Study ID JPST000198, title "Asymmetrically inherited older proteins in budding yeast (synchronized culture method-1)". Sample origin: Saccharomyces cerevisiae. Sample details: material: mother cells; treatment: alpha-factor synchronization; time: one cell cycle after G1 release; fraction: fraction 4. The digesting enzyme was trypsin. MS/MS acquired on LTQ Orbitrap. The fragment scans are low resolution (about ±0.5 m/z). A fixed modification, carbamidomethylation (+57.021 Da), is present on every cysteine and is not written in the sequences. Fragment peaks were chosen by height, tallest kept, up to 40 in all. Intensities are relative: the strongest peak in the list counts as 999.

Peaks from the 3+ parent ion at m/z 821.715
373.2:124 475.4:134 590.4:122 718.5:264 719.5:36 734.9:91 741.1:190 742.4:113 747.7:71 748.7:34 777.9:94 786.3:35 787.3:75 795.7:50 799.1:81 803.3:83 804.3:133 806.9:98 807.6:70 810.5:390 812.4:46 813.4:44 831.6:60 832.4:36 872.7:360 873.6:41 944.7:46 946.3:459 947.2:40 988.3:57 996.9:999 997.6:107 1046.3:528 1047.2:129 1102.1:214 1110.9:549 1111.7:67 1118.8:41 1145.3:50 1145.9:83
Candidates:
- NEEVTFLHDEMSSILQDYHR, 0.99
Mods: none
Molecular formula: C106H159N29O37S
Organism: Saccharomyces cerevisiae
Residues whose order the peaks leave open: N1-E2, L7-H8, D9-M11, Y18-H19
Peak identities:
373.2: b(3)
475.4: y(3)
590.4: y(4)
718.5: y(5)
719.5: y(5) 13C
741.1: y(18)^3+
747.7: y(12)^2+
831.6: y(6)
832.4: y(6) 13C
872.7: y(14)^2+
944.7: y(7)
946.3: y(15)^2+
996.9: y(16)^2+
1046.3: y(17)^2+
1110.9: y(18)^2+
1118.8: y(9)
1145.3: b(19)^2+